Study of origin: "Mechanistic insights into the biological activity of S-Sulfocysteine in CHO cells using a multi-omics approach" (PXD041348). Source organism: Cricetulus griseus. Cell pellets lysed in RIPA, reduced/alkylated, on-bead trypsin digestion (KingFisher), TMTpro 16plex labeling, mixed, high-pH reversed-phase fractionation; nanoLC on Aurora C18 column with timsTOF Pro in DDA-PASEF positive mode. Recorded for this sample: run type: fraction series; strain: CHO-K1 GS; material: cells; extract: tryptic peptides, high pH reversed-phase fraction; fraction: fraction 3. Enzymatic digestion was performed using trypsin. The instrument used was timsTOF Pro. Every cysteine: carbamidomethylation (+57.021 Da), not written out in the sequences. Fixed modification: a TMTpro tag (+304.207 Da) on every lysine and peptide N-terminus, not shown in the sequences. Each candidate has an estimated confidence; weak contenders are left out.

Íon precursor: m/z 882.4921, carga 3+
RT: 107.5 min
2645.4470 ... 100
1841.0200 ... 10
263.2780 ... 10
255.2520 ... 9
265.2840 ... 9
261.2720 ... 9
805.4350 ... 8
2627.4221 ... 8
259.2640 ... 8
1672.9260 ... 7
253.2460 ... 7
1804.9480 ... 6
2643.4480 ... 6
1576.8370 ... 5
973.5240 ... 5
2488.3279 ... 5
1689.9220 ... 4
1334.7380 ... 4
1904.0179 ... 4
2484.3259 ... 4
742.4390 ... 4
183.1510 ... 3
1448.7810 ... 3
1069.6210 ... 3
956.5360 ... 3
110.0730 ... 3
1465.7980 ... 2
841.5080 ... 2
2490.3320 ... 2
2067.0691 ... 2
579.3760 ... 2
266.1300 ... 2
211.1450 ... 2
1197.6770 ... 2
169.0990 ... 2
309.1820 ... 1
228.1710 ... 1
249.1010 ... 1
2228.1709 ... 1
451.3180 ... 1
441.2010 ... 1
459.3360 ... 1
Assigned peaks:
| m/z | ion |
|---|---|
| 110.0730 | imm(H) |
| 451.3180 | y1 |
| 579.3760 | y2 |
| 742.4390 | y3 |
| 805.4350 | b5 |
| 841.5080 | y4 |
| 956.5360 | y5 |
| 973.5240 | b7 |
| 1069.6210 | y6 |
| 1197.6770 | y7 |
| 1334.7380 | y8 |
| 1448.7810 | b11 |
| 1576.8370 | b12 |
| 1672.9260 | y11 |
| 1689.9220 | b13 |
| 1804.9480 | b14 |
| 1841.0200 | y13 |
| 1904.0179 | b15 |
| 2067.0691 | b16 |
| 2228.1709 | y17 |
| 2645.4470 | precursor |
Hits:
- LGQSDPAPLQHQLDVYQK - 99%
PTMs: only the fixed ones | Calculated monoisotopic mass: 2644.4470 Da | Mass error: +2.8 ppm | Share of listed intensity explained: 66% | Backbone bonds with an ion: 11 of 17 | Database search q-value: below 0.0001 | Source protein: Transketolase (Tkt, G3GUU5) | Location: 187-204 | Species: Cricetulus griseus | Observed mass: 2644.454 Da